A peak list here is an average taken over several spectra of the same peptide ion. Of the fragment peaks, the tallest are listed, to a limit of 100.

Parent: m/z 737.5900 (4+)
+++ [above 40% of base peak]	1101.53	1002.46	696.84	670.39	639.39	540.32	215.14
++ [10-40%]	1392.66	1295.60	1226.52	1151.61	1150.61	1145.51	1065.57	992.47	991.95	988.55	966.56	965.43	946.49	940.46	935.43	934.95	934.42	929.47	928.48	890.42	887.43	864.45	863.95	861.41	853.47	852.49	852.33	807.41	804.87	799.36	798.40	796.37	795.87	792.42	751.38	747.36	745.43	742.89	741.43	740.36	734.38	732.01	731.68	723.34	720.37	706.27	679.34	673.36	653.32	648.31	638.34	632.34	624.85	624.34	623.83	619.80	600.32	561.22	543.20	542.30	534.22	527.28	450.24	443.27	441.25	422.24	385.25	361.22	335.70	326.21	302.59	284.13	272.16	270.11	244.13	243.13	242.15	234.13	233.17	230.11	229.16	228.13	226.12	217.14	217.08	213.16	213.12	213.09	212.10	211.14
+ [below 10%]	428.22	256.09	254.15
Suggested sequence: ASDGETYQLNFIDTPGHVDFSYEVSR [0.99]
Monoisotopic mass: 2946.3308 Da
Explained intensity: 29%
From protein: Elongation factor 4 (lepA, P60785)
Taxon: Escherichia coli
Annotation: 696.84: y12^2; 1002.46: y8; 1101.53: y9; 747.36: y13^2; 935.43: y16^2 M+1; 1392.66: y12; 796.37: y14-H2O^2 M+1; 887.43: y7; 804.87: y14^2; 861.41: y15^2; 723.34: y6-NH3; 934.95: y16^2; 795.87: y14-H2O^2; 619.80: y10^2; 965.43: b9; 740.36: y6; 543.20: b6-H2O; 561.22: b6; 361.22: y3; 706.27: b7-H2O; 1295.60: y11; 648.31: y11^2; 256.09: b3-H2O

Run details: The material is from Escherichia coli. Frag. method: HCD.